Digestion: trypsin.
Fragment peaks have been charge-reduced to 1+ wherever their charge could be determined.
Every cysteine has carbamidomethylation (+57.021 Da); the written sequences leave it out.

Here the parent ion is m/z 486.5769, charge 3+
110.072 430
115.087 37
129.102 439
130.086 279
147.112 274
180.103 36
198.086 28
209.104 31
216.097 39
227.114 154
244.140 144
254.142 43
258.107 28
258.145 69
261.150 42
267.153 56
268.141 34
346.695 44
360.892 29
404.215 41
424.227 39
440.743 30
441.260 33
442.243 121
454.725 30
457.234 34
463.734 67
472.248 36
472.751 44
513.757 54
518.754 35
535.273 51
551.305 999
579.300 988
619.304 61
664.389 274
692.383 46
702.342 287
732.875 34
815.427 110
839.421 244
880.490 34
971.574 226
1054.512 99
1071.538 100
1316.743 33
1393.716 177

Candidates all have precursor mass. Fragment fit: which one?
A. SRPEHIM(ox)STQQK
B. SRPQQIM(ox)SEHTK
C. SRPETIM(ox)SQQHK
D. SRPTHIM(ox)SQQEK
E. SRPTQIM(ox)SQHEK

D (SRPTHIM(ox)SQQEK). Count of matched b and y ions: 2 for A, 2 for B, 2 for C, 11 for D and 3 for E.

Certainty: 99%
Fragment matches: 110.072 -> imm. H; 129.102 -> y1-H2O; 130.086 -> y1-NH3; 147.112 -> y1; 198.086 -> SQ-H2O internal; 216.097 -> SQ internal; 227.114 -> b2-NH3; 244.140 -> b2; 258.107 -> QE internal; 258.145 -> y2-H2O; 346.695 -> b6++; 404.215 -> y3; 424.227 -> b4-H2O; 442.243 -> b4; 454.725 -> b8-H2O++; 463.734 -> b8++; 518.754 -> b9-H2O++; 551.305 -> a5; 579.300 -> b5; 619.304 -> y5; 664.389 -> a6; 692.383 -> b6; 702.342 -> y6-CH4SO; 815.427 -> y7-CH4SO; 839.421 -> b7; 1054.512 -> b9